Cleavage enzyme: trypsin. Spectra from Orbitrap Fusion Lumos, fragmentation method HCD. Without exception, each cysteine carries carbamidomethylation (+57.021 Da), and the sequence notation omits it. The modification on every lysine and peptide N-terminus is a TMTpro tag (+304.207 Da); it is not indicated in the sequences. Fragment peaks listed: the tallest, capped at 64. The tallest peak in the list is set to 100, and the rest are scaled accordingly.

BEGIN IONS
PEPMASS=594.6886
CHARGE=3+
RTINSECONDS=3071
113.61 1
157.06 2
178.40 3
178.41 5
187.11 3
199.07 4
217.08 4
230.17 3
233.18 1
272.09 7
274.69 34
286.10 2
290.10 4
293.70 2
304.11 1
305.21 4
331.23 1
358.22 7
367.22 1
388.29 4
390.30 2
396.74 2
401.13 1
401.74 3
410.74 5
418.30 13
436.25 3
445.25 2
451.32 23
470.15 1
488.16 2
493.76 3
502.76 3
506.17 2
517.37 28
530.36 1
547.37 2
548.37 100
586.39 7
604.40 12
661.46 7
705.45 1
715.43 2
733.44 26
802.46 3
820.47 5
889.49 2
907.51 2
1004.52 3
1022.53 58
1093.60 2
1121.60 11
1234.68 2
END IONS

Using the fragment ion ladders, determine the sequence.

Precursor record: m/z 594.6886 | charge 3+ | neutral mass 1781.044 Da.

Beginning at water plus a proton (19.018), read the y ions from the C-terminus:
y1 451.32: +432.30 = K(+304.21)
y2 548.37: +97.05 = P
y3 661.46: +113.09 = L/I
Interval from the last y ion to the full peptide (MH+): 1120.59 = a gap, left open

b series, N-terminal end first, starting from the mass of a proton (1.007):
b1 418.30: +417.29 = L/I with the terminal +304.21
b2 517.37: +99.07 = V
b3 604.40: +87.03 = S
b4 733.44: +129.04 = E
b5 820.47: +87.03 = S
b6 907.51: +87.04 = S
b7 1022.53: +115.02 = D
b8 1121.60: +99.07 = V
b9 1234.68: +113.08 = L/I
MH+ - H2O - last b ion: 529.36 = a gap, perhaps K(+304.21) + P

We match the spectrum to LVSESSDVLPK, calculated mass 1781.043 Da. Note that the steps do not separate L from I.

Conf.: 0.99
Peaks accounted for:
VS internal 187.11
SE-H2O internal 199.07
SE internal 217.08
SSD-H2O internal 272.09
y2^2+ 274.69
SES-H2O internal 286.10
SSD internal 290.10
SES internal 304.11
tag ion 305.21
y3^2+ 331.23
a1 390.30
b1 418.30
y1 451.32
b2 517.37
y2-H2O 530.36
y2 548.37
b3-H2O 586.39
b3 604.40
y3 661.46
a4 705.45
b4-H2O 715.43
b4 733.44
b5-H2O 802.46
b5 820.47
b6-H2O 889.49
b6 907.51
b7-H2O 1004.52
b7 1022.53
a8 1093.60
b8 1121.60
b9 1234.68